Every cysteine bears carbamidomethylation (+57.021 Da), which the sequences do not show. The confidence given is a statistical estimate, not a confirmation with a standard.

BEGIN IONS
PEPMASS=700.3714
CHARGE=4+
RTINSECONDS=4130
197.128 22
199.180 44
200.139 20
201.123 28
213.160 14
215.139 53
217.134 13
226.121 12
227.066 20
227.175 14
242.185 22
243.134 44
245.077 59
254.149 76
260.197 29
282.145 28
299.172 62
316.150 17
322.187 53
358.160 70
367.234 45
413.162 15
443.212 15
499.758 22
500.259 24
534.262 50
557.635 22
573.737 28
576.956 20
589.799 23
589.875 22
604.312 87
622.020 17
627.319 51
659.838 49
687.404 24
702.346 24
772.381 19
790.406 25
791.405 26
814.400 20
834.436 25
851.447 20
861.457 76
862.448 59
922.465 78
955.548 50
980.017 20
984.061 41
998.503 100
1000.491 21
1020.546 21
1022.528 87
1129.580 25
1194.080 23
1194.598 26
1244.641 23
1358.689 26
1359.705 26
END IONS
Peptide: ANILEDVSLDELKNFVHAQCLELK
Estimated probability: 90%
Modified residues: only the fixed ones; Monoisotopic mass: 2797.4320 Da; Error: +8.7 ppm; Intensity explained: 37%; Cleavages seen: 12 of 23; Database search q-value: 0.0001; Measured neutral mass: 2797.456 Da; Order taken from the database: A1-I3, D6-V7, S8-L9, D10-K13, Q19-E22, L23-K24
Peaks accounted for:
* 260.20 = y2
* 790.41 = y6
* 861.46 = y7
* 998.50 = y8
* 499.76 = y8(2+)
* 1244.64 = y10
* 1358.69 = y11
* 922.47 = y15(2+)
* 1022.53 = y17(2+)
* 1129.58 = y19(2+)
* 1194.08 = y20(2+)
* 299.17 = b3
* 851.45 = b15(2+)
* 242.19 = y2-H2O
* 282.15 = b3-NH3
* 316.15 = internal SLD
* 358.16 = internal LED
* 500.26 = y8(2+) M+1

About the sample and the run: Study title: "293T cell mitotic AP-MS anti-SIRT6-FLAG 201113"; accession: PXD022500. The analysed material came from Homo sapiens. The sample: strain: HEK293T; material: cells; treatment: paclitaxel (mitotic arrest); time: mitosis; medium: DMEM with 10% fetal bovine serum; extract: anti-FLAG immunoprecipitation, in-gel digest. Digestion was done with trypsin. Setup: Q Exactive HF, HCD.